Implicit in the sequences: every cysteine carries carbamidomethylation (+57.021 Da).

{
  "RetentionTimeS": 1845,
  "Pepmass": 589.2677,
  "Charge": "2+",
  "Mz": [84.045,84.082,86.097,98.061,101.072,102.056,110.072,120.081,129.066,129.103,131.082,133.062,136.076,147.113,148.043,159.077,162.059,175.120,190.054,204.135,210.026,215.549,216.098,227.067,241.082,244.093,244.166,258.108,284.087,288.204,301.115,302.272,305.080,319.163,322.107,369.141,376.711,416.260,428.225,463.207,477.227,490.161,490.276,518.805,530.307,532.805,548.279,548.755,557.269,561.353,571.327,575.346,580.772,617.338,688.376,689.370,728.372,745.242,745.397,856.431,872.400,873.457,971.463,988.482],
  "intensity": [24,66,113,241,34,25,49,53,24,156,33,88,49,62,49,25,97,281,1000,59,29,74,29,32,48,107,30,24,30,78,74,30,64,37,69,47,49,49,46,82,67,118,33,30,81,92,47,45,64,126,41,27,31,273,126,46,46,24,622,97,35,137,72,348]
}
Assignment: [Acetyl]-M[Oxidation]DQGASNQIR
Reliability: firm
Alternative assignments: nothing close
Elemental formula: C45H76N16O19S; Calculated monoisotopic mass: 1176.5193 Da; Matched intensity: 68%; Bonds covered: 9 of 9; Neutral mass: 1176.521 Da; Order not shown by the fragments: none
Assignments:
84.045: imm. Q-NH3
86.097: imm. L/I
101.072: imm. Q
129.066: int(GA)
131.082: int(AS-CO)
159.077: int(AS)
162.059: a1
175.120: y1
190.054: b1
216.098: int(GAS)
241.082: b2-CH4SO
244.093: int(DQ)
288.204: y2
301.115: int(DQG)
305.080: b2
369.141: b3-CH4SO
416.260: y3
428.225: y8-H2O++
490.161: b4
530.307: y4
557.269: p-CH4SO++
617.338: y5
688.376: y6
728.372: y7-NH3
745.242: b7-NH3
745.397: y7
856.431: y8-NH3
873.457: y8
971.463: y9-NH3
988.482: y9

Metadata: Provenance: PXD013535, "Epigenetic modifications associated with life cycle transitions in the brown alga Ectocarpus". The sample derives from Ectocarpus siliculosus. Sample details: strain: Ec32; material: histones from isolated nuclei; extract: acid-extracted histones, SDS-PAGE gel band, protease digest. The digestion used trypsin. MS instrument: Q Exactive HF-X | fragmentation: HCD.